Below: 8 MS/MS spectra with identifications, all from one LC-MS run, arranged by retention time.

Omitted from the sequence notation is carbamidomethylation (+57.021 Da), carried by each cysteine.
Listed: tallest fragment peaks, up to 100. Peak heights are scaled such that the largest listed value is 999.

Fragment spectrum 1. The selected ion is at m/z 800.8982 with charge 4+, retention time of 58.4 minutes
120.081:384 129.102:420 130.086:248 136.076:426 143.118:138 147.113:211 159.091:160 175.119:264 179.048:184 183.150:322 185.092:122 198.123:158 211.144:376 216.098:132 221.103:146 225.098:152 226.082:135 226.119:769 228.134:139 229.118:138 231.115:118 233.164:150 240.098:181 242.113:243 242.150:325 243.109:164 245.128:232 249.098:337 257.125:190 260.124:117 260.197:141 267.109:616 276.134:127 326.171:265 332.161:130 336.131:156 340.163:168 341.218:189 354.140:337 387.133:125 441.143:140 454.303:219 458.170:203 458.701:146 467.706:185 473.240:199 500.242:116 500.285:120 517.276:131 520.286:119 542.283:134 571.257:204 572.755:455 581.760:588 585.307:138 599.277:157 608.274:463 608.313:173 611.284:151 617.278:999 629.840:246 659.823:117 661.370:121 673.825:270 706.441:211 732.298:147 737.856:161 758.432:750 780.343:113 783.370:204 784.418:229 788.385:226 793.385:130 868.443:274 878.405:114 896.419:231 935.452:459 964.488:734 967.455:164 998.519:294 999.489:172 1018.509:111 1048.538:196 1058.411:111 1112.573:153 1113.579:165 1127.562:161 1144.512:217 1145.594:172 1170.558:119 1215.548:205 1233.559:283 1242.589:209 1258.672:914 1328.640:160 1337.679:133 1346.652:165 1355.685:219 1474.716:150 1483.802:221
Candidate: EHSSLGHADLDALQQNPQPLIFHMEMLK via the M+1 peak
P(correct): 90%
Intensity explained: 44%; Stretches of unproven order: E1-H2, S4-G6, H7-D9, L10-D11, Q15-N16, P17-Q18, P19-L20, E25-M26
Peak identities:
617.278 b12 2+
1258.672 y10
267.109 b2
581.760 b11 2+
608.274 b12-H2O 2+
935.452 y7
572.755 b11-H2O 2+
129.102 y1-H2O
120.081 imm F
354.140 b3
249.098 b2-H2O
1233.559 b12
673.825 b13 2+
326.171 y5 2+
130.086 y1-NH3
629.840 y10 2+
788.385 y6
1483.802 y12
1144.512 b11-H2O
147.113 y1
1215.548 b12-H2O
1048.538 y8
467.706 b9 2+
340.163 int QNP
1346.652 b13
737.856 b14 2+
1328.640 b13-H2O
336.131 b3-H2O
611.284 b6
1474.716 b14
458.701 b9-H2O 2+
260.197 y2
793.385 b15-NH3 2+
520.286 y4
1018.509 b27 3+

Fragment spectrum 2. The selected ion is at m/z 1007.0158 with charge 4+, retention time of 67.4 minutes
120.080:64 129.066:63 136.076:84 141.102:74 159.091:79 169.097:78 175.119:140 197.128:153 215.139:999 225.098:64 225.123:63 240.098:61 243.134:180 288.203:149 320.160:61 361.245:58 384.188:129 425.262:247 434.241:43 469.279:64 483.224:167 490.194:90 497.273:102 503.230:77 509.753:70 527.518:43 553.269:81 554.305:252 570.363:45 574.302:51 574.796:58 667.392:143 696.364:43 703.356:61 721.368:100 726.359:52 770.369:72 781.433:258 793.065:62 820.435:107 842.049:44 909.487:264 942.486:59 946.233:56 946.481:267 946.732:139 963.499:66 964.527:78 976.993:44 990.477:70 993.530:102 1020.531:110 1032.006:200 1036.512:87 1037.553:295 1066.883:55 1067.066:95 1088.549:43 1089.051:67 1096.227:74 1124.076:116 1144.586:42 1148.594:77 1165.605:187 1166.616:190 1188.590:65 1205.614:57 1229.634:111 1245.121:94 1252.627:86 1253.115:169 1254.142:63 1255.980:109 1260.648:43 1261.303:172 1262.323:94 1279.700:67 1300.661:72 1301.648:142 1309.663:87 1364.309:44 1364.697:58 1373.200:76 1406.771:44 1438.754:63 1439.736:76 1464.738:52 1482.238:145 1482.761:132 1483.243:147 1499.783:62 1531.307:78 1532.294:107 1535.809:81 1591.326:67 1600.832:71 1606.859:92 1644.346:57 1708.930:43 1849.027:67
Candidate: EIPASQLSHVSESVNNSIFHQIAEQLQQQNLEHLR via the M+1 peak
P(correct): 90%
Intensity explained: 52%; Stretches of unproven order: E1-I2, P3-S8, V10-V14, S17-H20, Q21-I22, Q25-L26
Peak identities:
215.139 a2
1037.553 y8
946.481 b9-NH3
909.487 y7
781.433 y6
554.305 y4
425.262 y3
1166.616 y19 2+
1165.605 y9
243.134 b2
1261.303 y33 3+
288.203 y2
667.392 y5
175.119 y1
384.188 int PASQ
1020.531 y8-NH3
497.273 int PASQL
1245.121 b23 2+
1606.859 y13
1309.663 b24 2+
1535.809 y12
169.097 int PA
1148.594 y9-NH3
141.102 int PA-CO
1300.661 b24-H2O 2+
1089.051 b20 2+
963.499 b9
120.080 imm F
225.098 int SH
225.123 b2-H2O
574.796 y9-NH3 2+
1364.697 b25-H2O 2+
946.233 y33 4+
1066.883 y27 3+
1464.738 b14
726.359 b20 3+
574.302 y9-H2O 2+
1406.771 y11

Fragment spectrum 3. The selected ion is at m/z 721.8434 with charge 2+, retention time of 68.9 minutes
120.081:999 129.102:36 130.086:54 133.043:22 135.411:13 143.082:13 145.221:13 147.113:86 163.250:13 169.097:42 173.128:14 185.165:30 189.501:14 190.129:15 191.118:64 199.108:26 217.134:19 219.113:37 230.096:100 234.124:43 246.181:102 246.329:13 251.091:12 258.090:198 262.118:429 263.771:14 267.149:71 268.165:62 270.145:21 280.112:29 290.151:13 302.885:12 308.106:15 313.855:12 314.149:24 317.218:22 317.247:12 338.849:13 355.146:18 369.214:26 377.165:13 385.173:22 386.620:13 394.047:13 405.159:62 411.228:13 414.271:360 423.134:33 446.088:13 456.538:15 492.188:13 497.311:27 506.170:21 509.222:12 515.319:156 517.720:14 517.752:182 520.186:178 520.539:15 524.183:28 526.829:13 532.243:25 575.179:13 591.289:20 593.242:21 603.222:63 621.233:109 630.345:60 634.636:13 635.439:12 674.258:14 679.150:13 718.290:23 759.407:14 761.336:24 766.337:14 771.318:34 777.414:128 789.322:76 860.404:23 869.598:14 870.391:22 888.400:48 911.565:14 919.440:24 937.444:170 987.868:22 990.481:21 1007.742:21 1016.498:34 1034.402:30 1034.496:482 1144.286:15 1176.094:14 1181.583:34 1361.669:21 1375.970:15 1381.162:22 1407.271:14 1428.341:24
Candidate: (+43.01)-AFFPCFDTPAVK
P(correct): 99%
Error: +1.5 ppm; Intensity explained: 76%; Stretches of unproven order: A1-F2
Peak identities:
120.081 imm F
1034.496 y9
262.118 b2
414.271 y4
258.090 int PC
517.752 y9 2+
520.186 int PCFD
937.444 y8
515.319 y5
777.414 y7
621.233 int PCFDT
246.181 y2
230.096 int PC-CO
147.113 y1
268.165 int PAV
405.159 int FPC
630.345 y6
130.086 y1-NH3
234.124 a2
169.097 int PA
129.102 y1-H2O
423.134 int CFD
280.112 int CF-CO
524.183 int CFDT
497.311 y5-H2O
369.214 int TPAV
199.108 int TP
919.440 y8-H2O
718.290 int PCFDTP
385.173 int DTPA
133.043 imm C(cam)
317.218 y3
270.145 int TPA
591.289 y10 2+
308.106 int CF
759.407 y7-H2O

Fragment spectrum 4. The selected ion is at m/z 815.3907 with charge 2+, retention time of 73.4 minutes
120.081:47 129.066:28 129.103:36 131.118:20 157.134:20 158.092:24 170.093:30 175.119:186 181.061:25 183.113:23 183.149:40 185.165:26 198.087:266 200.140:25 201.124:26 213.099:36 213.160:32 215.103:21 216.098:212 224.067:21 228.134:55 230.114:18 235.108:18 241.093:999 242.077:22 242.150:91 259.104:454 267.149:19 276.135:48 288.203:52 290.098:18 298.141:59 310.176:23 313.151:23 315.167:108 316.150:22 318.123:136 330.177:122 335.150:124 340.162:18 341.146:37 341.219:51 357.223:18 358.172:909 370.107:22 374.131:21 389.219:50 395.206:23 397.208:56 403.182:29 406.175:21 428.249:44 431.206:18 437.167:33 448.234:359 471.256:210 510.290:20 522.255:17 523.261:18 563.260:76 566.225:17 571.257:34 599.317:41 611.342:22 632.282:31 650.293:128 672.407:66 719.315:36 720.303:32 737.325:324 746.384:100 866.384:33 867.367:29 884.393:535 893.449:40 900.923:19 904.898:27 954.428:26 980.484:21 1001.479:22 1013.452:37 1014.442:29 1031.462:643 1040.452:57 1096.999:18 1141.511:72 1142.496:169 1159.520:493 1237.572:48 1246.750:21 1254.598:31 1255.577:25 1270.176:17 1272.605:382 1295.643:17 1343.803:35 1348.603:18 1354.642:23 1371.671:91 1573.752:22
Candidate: (+43.01)-SQVLQFFSSDICR
P(correct): 99%
Error: +3.2 ppm; Intensity explained: 81%; Stretches of unproven order: S1-Q2
Peak identities:
241.093 b2-H2O
358.172 b3
1031.462 y8
884.393 y7
1159.520 y9
259.104 b2
1272.605 y10
448.234 y3
737.325 y6
471.256 b4
175.119 y1
1142.496 y9-NH3
318.123 y2-NH3
650.293 y5
335.150 y2
330.177 a3
746.384 b6
1371.671 y11
242.150 int LQ
563.260 y4
1141.511 y9-H2O
298.141 int SDI-H2O
228.134 int QV
341.219 int QVL
389.219 int LQF
276.135 int QF
120.081 imm F
599.317 b5
893.449 b7
341.146 b3-NH3
1013.452 y8-H2O
719.315 y6-H2O
571.257 y9-H2O 2+
866.384 y7-H2O
437.167 int FSSD
720.303 y6-NH3
213.160 int VL
1254.598 y10-H2O
632.282 y5-H2O
1014.442 y8-NH3
403.182 int SSDI
867.367 y7-NH3
185.165 int VL-CO
200.140 int QV-CO
1255.577 y10-NH3
158.092 y1-NH3
1354.642 y11-NH3
242.077 b2-NH3
316.150 int SDI
980.484 b8
290.098 int SSD
340.162 b3-H2O
431.206 y3-NH3
235.108 int FS

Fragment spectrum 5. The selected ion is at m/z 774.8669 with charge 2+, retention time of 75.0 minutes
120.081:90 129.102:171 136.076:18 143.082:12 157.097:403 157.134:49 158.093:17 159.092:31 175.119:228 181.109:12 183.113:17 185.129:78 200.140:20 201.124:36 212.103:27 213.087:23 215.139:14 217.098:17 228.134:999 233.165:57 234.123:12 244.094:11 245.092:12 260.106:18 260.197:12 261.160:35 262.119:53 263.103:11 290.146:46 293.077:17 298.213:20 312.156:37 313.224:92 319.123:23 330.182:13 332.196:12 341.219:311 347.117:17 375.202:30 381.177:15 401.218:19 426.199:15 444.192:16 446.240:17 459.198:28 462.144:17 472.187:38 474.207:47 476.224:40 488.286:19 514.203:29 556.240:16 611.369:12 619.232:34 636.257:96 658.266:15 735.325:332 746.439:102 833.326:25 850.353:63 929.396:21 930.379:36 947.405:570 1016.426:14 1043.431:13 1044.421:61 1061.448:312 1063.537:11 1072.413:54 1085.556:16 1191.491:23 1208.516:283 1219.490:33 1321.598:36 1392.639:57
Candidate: (+43.01)-LALFNPDVCWDR
P(correct): 99%
Error: +0.1 ppm; Intensity explained: 90%; Stretches of unproven order: none
Peak identities:
228.134 b2
947.405 y7
157.097 b1
735.325 y5
1061.448 y8
341.219 b3
1208.516 y9
175.119 y1
129.102 a1
636.257 y4
313.224 a3
120.081 imm F
185.129 int AL
850.353 y6
1044.421 y8-NH3
1392.639 y11
233.165 int LF-CO
262.119 int FN
157.134 int AL-CO
474.207 y7 2+
290.146 y2
476.224 y3
472.187 int PDVC
312.156 int PDV
930.379 y7-NH3
1321.598 y10
261.160 int LF
619.232 y4-NH3
159.092 imm W
375.202 int LFN
459.198 y3-NH3
212.103 int NP
833.326 y6-NH3
213.087 int PD
319.123 int CW-CO
1191.491 y9-NH3
929.396 y7-H2O
200.140 a2
488.286 b4
260.106 int VC
158.093 y1-NH3
462.144 int CWD
446.240 int ALFN
347.117 int CW
658.266 int PDVCW
426.199 int NPDV
1043.431 y8-H2O
234.123 int FN-CO
332.196 int ALF

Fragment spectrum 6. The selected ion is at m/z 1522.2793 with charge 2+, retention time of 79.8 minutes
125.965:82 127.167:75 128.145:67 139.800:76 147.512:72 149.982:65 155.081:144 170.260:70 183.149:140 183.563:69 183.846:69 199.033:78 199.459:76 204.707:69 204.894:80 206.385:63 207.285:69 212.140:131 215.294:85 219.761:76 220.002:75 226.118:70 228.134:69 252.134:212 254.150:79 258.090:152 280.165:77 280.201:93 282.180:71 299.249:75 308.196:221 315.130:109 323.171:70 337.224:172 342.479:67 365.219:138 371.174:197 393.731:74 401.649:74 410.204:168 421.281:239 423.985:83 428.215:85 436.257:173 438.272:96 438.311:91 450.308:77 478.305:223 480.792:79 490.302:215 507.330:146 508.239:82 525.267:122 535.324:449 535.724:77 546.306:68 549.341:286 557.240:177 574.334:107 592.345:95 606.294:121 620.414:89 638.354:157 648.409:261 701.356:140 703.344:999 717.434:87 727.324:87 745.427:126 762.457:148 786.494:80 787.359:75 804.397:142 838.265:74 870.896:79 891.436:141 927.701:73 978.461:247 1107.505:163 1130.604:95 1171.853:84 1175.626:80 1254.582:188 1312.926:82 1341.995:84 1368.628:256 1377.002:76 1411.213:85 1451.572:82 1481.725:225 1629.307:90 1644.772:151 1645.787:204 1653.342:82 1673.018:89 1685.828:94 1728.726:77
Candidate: VAGPPILNPIANEIYLNFESSTPCLADK
P(correct): 90%
Error: +2.2 ppm; Intensity explained: 50%; Stretches of unproven order: V1-G3, P4-I6, P9-I14, C24-K28
Peak identities:
703.344 y6
535.324 b6
648.409 b7
1368.628 y12
978.461 y9
421.281 int PPIL
1481.725 y13
308.196 int PPI
252.134 int GPP
1645.787 y14 isotope
371.174 int PCL
1254.582 y11
557.240 int PCLAD
1107.505 y10
638.354 int PIANEI
1644.772 y14
762.457 b8
507.330 a6
804.397 y7
891.436 y8
365.219 int GPPI
745.427 b8-NH3
525.267 int PIANE
606.294 y5
315.130 int ANE
438.272 int PILN
620.414 a7
428.215 int IANE
870.896 y15-NH3 2+
787.359 y7-NH3
226.118 int AGP
323.171 int AGPP
228.134 b3

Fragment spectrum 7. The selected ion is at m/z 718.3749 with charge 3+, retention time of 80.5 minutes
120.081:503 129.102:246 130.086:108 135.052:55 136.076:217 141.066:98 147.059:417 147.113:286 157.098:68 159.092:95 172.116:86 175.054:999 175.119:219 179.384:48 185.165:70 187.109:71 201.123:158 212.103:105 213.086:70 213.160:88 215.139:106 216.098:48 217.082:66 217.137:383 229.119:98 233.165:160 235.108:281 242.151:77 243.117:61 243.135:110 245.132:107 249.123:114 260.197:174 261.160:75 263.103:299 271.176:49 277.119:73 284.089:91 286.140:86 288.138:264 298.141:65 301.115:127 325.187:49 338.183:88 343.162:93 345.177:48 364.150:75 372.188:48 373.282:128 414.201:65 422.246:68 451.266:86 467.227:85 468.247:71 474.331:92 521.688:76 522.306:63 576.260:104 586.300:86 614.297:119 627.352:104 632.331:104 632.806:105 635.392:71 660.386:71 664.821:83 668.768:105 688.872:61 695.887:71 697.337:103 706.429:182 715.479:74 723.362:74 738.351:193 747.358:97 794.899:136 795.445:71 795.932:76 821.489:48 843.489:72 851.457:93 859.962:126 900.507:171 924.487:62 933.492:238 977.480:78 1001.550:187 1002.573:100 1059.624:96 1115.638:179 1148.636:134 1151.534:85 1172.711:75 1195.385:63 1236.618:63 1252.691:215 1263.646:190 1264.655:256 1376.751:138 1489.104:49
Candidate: (+43.01)-MLFESLHHGLDDIQTLIK
P(correct): 99%
Error: +1.9 ppm; Intensity explained: 35%; Stretches of unproven order: S5-H7, G9-D12, I13-Q14
Peak identities:
175.054 b1
120.081 imm F
147.059 a1
147.113 y1
288.138 b2
129.102 y1-H2O
933.492 y16 2+
1252.691 y11
1115.638 y10
260.197 y2
373.282 y3
859.962 y15 2+
130.086 y1-NH3
474.331 y4
338.183 int SLH
286.140 int GLD
467.227 int ESLH
364.150 int FES
715.479 y6
795.445 y14 2+
924.487 y16-H2O 2+

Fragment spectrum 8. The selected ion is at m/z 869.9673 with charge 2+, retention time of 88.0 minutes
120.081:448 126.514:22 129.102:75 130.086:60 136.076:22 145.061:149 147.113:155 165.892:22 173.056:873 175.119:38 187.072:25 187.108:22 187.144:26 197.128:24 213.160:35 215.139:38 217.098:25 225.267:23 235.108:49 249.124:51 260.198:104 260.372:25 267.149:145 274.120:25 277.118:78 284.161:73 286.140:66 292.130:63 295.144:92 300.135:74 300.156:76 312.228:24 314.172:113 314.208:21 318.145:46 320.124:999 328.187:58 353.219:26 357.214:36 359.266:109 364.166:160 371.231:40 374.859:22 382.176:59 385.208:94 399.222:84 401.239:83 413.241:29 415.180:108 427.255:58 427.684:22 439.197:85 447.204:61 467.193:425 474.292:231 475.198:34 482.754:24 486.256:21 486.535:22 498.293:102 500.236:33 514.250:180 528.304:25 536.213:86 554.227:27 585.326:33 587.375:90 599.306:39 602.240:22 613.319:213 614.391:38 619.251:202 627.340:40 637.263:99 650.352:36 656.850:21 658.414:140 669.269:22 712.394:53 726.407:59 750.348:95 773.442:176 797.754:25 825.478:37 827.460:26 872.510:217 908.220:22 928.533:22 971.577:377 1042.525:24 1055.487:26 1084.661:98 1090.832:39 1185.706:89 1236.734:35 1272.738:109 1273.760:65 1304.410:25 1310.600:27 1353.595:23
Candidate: (+43.01)-EFFSTIVVDAIDVLK
P(correct): 99%
Error: +0.7 ppm; Intensity explained: 74%; Stretches of unproven order: none
Peak identities:
320.124 b2
173.056 b1
120.081 imm F
467.193 b3
971.577 y9
474.292 y4
872.510 y8
773.442 y7
364.166 int FFS-H2O
147.113 y1
145.061 a1
267.149 int FF-CO
658.414 y6
314.172 int VVD
1272.738 y12
359.266 y3
415.180 int DAID
260.198 y2
637.263 b5-H2O
1084.661 y10
750.348 b6-H2O
385.208 int VVDA
295.144 int FF
587.375 y5
1185.706 y11
536.213 b4-H2O
439.197 a3
399.222 int VDAI
401.239 int STIV
300.156 int DAI
129.102 y1-H2O
286.140 int VDA
292.130 a2
130.086 y1-NH3
382.176 int FFS
427.255 int IVVD
328.187 int IDV
235.108 int FS
215.139 int TI
213.160 int IV
554.227 b4
187.144 int TI-CO
187.072 int DA
217.098 int FS-H2O
197.128 int TI-H2O
312.228 int IVV
314.208 int TIV

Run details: The sample was taken from Homo sapiens. Conditions of this sample: clinical group: histologically normal; time: adult; material: monocytes; extract: basic reversed-phase peptide fractionation; method: basic reversed-phase fractionation, LTQ Orbitrap Elite; fraction: 02. Proteolysis: trypsin. Spectra were acquired by HCD fragmentation.